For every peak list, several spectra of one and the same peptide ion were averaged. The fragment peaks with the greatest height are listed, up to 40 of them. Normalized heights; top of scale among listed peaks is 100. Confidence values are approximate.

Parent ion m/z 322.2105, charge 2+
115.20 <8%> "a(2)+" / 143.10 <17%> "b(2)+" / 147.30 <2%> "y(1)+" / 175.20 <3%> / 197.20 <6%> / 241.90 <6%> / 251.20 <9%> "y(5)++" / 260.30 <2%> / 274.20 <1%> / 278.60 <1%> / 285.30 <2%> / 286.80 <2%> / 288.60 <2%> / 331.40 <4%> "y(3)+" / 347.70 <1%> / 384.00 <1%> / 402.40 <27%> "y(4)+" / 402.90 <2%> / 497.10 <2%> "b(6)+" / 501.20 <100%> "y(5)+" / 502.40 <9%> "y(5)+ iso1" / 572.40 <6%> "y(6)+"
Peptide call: AAVAAIK [99%]
Monoisotopic mass: 642.4065 Da
Matched intensity: 87%
Bond coverage: 5 of 6
Protein: PTS system N,N'-diacetylchitobiose-specific EIIB component (chbB, P69795)
Species: Escherichia coli

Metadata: The sample comes from Escherichia coli. Precursor fragmentation: CID. Fragment m/z values are accurate only to about 0.5.